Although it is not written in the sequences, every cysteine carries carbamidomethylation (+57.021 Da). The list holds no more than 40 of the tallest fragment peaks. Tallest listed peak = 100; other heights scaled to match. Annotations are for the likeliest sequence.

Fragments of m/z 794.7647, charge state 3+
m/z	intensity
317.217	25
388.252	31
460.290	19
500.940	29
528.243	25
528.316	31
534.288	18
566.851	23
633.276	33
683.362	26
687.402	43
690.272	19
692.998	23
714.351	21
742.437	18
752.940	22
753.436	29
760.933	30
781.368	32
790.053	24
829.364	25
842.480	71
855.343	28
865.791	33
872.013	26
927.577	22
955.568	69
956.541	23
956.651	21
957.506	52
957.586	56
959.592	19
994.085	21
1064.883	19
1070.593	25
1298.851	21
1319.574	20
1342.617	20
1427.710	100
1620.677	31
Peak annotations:
ion	m/z
y3 +VAK	317.217
y4 +A	388.252
y9	957.506
y10 +L	1070.593
y13 +PME	1427.710
b8	842.480
b9 +L	955.568
a9	927.577
Best match: RIFPTAVGLPMELSFYTAAVAK [probable, 90%]
Modified residues: none | Formula: C112H176N26O29S | Calculated mass: 2381.2817 Da | Explained intensity: 32% | Bond coverage: 6 of 21 | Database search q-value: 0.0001

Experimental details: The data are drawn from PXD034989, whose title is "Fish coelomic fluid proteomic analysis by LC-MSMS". Proteins were digested with trypsin. What were the spectra measured on? timsTOF Pro.